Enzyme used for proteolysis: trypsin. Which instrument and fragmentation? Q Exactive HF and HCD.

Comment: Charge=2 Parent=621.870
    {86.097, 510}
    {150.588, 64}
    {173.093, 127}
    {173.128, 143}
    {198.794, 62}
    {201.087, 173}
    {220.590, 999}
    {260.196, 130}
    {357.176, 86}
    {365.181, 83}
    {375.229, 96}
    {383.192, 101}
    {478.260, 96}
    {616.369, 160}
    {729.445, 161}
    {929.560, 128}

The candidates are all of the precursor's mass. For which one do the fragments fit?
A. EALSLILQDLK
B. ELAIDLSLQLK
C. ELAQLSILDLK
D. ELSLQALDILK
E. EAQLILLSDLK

A, peptide EALSLILQDLK.

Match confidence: secure, 99%
Peak identities: immonium L/I at 86.097 | a2 at 173.093 | b2 at 201.087 | y2 at 260.196 | internal-LQD at 357.176 | y3 at 375.229 | b4-H2O at 383.192 | y5 at 616.369 | y6 at 729.445 | y8 at 929.560